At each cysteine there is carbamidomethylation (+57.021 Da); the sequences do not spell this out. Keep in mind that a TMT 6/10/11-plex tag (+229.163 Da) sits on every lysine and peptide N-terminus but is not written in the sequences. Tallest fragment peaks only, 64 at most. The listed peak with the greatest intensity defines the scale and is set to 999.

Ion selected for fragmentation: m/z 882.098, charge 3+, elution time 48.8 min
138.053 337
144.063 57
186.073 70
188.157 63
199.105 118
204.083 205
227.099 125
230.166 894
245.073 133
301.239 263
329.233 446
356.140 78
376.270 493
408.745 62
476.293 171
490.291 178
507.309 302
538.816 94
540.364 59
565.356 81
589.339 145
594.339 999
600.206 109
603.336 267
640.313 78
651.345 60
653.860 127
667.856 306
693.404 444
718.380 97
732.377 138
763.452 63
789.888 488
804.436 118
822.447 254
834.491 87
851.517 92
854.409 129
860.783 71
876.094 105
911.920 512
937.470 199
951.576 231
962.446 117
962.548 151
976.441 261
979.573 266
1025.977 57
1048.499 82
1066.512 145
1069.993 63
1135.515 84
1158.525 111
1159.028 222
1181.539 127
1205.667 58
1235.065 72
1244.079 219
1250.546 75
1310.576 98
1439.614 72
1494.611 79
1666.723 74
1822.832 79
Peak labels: 199.105 [internal PT], 227.099 [internal PE], 230.166 [whole tag], 245.073 [internal ED], 301.239 [a1+], 329.233 [b1+], 356.140 [internal PEE], 376.270 [y1+], 490.291 [b7++], 507.309 [y2+], 538.816 [b8++], 565.356 [b3-NH3+], 594.339 [y3+], 600.206 [internal PEEED], 603.336 [b9++], 651.345 [internal PRPTAQ], 667.856 [b10++], 693.404 [y4+], 732.377 [b11++], 763.452 [b5-NH3+], 789.888 [b12++], 804.436 [y5-H2O+], 822.447 [y5+], 834.491 [b6-NH3+], 851.517 [b6+], 854.409 [b13++], 876.094 [precursor-H2O+++], 911.920 [b14++], 937.470 [y6+], 951.576 [a7+], 962.548 [b7-NH3+], 976.441 [b15++], 979.573 [b7+], 1025.977 [b16++], 1048.499 [y7-H2O+], 1066.512 [y7+], 1158.525 [y18++], 1159.028 [y18++ 13C], 1181.539 [y8+], 1205.667 [b9+], 1310.576 [y9+], 1439.614 [y10+], 1822.832 [b14+]
Best candidate: VPRPTAQPEEEDEDEVSMK (99%)
Chemical formula: C106[13C]8H184N26[15N]2O41S
Bond coverage: 14 of 18
Species: Mus musculus

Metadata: The analysed material came from Mus musculus. Conditions of this sample: run type: fraction series; material: striatum; mixed conditions: vehicle + L-dopa and sitagliptin + L-dopa; fraction: fraction 01. The protease here was trypsin. Mass spectrometer: Orbitrap Exploris 240. Fragmentation method: HCD.